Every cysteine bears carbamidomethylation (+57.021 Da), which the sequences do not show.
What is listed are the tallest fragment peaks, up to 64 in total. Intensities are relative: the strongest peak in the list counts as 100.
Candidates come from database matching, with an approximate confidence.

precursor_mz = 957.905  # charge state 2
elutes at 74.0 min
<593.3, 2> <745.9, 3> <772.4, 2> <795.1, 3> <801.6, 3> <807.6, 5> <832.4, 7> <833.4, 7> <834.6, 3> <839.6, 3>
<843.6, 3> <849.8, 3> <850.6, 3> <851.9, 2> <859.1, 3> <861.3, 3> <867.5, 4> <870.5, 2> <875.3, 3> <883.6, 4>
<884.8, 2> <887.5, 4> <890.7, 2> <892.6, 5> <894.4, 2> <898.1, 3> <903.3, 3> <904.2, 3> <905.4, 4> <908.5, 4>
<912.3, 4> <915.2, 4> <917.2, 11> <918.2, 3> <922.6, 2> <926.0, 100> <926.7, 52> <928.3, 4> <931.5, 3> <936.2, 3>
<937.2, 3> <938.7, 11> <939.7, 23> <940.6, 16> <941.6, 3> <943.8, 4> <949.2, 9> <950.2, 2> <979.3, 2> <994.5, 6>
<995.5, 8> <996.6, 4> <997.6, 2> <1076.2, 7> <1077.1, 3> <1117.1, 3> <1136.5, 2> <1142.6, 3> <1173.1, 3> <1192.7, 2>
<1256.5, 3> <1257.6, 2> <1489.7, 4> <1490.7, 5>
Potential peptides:
1. SQNSELNNM[Oxidation]QDLVEDY | 55%
2. something else | 45%
Annotation: b8 887.5; p-H2O 2+ 949.2; y9 1142.6; y10 1256.5; y10 M+1 1257.6; b13 1489.7

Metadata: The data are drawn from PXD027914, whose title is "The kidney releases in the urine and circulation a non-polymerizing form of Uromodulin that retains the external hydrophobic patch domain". Sample: Homo sapiens. The sample: method: Orbitrap Fusion Lumos, chymotrypsin digest, CID. The sample was digested using chymotrypsin. The fragmentation method was CID. Expect fragment mass errors of up to 0.5 m/z.